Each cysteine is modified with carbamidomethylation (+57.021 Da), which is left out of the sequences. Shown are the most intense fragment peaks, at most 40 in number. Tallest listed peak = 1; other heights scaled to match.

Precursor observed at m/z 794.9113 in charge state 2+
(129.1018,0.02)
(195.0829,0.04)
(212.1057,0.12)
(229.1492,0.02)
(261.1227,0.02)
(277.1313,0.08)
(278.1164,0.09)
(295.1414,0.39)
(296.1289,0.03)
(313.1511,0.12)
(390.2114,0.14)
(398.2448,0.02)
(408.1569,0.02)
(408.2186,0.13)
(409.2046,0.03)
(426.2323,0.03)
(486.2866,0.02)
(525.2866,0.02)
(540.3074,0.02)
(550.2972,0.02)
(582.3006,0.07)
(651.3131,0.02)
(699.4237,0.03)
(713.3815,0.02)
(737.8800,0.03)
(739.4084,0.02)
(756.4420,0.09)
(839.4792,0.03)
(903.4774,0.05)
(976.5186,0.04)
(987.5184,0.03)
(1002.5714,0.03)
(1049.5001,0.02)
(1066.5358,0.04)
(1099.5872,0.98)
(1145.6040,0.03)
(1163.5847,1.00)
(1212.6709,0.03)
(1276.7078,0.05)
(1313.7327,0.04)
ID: NPTIPYM[Oxidation]GPISGGLR
ID confidence: 99%
Precursor error: +0.1 ppm; Matched intensity: 83%; Bonds covered: 8 of 14; Protein match: Uncharacterized protein lgals4 isoform X3 (lgals4, A0A9R0BDJ3)
What each peak is: y7 at 699.42, y8 at 756.44, y9 at 903.48, y10 at 1066.54, y11 at 1163.58, y11++ at 582.30, y14++ at 737.88, b2 at 212.11, b3 at 313.15, b4 at 426.23, y8-NH3 at 739.41, y9-CH4SO at 839.48, y10-NH3 at 1049.50, y11-CH4SO at 1099.59, y11-CH4SO++ at 550.30, y12-CH4SO at 1212.67, y13-CH4SO at 1313.73, b3-H2O at 295.14, b3-NH3 at 296.13, b4-H2O at 408.22, b4-NH3 at 409.20, internal PY at 261.12, internal PYM[Oxidation] at 408.16

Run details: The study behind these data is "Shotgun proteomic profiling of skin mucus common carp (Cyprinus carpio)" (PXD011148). The origin of the sample is Cyprinus carpio. Sample details: material: skin mucus; treatment: Ichthyophthirius multifiliis exposure by cohabitation; time: 1 day post-exposure; group: exposed 1 day. The protease here was trypsin. Instrument for these spectra: TripleTOF 5600.